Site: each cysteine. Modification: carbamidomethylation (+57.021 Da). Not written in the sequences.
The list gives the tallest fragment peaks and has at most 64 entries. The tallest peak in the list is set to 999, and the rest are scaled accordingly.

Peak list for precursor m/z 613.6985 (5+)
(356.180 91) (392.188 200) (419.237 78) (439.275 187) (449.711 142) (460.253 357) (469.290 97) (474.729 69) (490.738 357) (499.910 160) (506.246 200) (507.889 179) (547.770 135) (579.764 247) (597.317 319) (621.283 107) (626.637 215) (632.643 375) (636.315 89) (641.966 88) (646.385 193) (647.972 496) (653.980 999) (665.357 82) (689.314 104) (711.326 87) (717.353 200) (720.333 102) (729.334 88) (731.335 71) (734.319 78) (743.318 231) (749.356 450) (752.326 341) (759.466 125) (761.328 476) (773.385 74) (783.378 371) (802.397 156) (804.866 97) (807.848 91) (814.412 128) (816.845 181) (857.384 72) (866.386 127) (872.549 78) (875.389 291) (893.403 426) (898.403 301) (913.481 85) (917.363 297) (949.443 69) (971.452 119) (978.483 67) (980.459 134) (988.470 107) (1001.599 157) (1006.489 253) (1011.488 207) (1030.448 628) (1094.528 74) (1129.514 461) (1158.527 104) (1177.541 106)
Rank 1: YAAISQDSGLVPIVEPEIM[Oxidation]LDGEHGIDR and an aluminium ion in place of three protons (+23.958 Da), position not fixed by the fragments - 90%
Precursor neutral mass: 3063.456 Da
Ions assigned: 392.19 is y7^2, 419.24 is b4, 449.71 is y8^2, 460.25 is y4, 506.25 is y9^2, 507.89 is y13^3, 547.77 is y10-CH4SO^2, 579.76 is y10^2, 597.32 is y5, 636.32 is y11^2, 653.98 is y17^3, 689.31 is int PIVEPE[Cation:Al], 729.33 is y13-CH4SO^2, 731.34 is b7-H2O, 749.36 is b7, 752.33 is y13-H2O^2, 761.33 is y13^2, 783.38 is y7, 816.85 is y14-H2O^2, 866.39 is y15-H2O^2, 875.39 is y15^2, 893.40 is b9, 898.40 is y8, 971.45 is y17-H2O^2, 980.46 is y17^2, 988.47 is b10-H2O, 1006.49 is b10, 1011.49 is y9, 1094.53 is y10-CH4SO, 1158.53 is y10

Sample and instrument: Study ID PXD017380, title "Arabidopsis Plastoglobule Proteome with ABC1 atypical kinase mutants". This sample is of Arabidopsis thaliana origin. Recorded for this sample: strain: Col-0; time: 2.5 weeks growth; medium: soil, 16 hour photoperiod. Enzymatic digestion was performed using trypsin. Measured on Q Exactive.